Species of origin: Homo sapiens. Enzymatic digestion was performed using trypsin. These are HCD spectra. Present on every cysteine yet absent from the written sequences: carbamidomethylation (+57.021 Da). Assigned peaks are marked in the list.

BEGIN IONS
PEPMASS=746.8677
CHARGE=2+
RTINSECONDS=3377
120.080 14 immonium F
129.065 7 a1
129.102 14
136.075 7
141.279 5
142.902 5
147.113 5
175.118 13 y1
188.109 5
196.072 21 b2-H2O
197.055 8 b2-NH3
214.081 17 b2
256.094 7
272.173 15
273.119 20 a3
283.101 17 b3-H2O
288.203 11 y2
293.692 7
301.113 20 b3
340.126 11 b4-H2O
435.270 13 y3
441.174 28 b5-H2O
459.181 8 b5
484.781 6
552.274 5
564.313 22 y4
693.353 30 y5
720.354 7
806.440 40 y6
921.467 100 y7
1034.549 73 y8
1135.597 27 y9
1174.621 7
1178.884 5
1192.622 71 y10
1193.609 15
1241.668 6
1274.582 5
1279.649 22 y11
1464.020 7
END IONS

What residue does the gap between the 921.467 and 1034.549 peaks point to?
The gap comes to 113.082. The residue that fits is leucine or isoleucine (L/I), residue mass 113.084.

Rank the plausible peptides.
{"[+42.0106]-NGSGTLDLEEFLR": 0.99}

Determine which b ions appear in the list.
b2, b3 and b5.

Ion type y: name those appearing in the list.
y1, y2, y3, y4, y5, y6, y7, y8, y9, y10 and y11.

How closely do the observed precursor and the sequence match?
Computed m/z 746.8675, giving +0.2 ppm error.

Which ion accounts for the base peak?
Identity of m/z 921.467: y7 - the last 7 residues (DLEEFLR), charge 1+.